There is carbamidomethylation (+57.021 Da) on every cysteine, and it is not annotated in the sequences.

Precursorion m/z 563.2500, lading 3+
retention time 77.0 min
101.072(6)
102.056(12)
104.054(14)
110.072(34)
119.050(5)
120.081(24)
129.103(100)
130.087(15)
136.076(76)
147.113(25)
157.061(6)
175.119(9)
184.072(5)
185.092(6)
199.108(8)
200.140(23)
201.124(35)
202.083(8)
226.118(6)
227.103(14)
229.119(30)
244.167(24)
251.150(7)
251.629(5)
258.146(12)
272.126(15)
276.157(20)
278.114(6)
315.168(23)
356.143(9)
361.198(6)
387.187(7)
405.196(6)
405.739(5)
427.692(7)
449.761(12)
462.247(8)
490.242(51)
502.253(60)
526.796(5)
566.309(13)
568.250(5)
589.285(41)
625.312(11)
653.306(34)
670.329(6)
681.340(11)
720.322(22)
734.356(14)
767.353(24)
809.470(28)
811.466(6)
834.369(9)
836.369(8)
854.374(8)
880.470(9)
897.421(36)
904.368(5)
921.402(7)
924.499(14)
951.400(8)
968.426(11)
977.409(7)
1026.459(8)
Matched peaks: 147.113 [y_1 +K], 276.157 [y_2 +E], 405.196 [y_3 +E], 502.253 [y_4 +P], 251.629 [y_4²⁺], 589.285 [y_5 +S], 720.322 [y_6 +M], 834.369 [y_7 +N], 921.402 [y_8 +S], 361.198 [b_3 +RFG], 490.242 [b_4 +E], 653.306 [b_5 +Y], 767.353 [b_6 +N], 854.374 [b_7 +S], 427.692 [b_7²⁺], 968.426 [b_8 +N], 129.103 [y_1-H2O], 130.087 [y_1-NH3], 258.146 [y_2-H2O], 387.187 [y_3-H2O], 904.368 [y_8-NH3], 836.369 [b_7-H2O], 951.400 [b_8-NH3], 462.247 [a_4], 625.312 [a_5], 184.072 [int(NS-H2O)], 185.092 [int(SP)], 199.108 [int(PE-CO)], 202.083 [int(NS)], 227.103 [int(PE)], 278.114 [int(YN)], 356.143 [int(PEE)], 102.056 [Imm-E], 104.054 [Imm-M], 120.081 [Imm-F], 136.076 [Imm-Y]
Shortlist:
1. RFGEYNSNMSPEEK - confident
Mods: none; Elemental formula: C71H106N20O26S; Monoisotopic mass: 1686.7308 Da; Matched intensity: 63%; Bond coverage: 11 of 13; Source protein: Nucleolar protein 14 (NOP14, P78316); Measured neutral mass: 1686.728 Da

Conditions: Material from Homo sapiens was analysed. Sample conditions: material: cells; extract: HLA class I bound peptides (immunoprecipitation); fraction: SCX fraction 3. Fragmentation was carried out by HCD.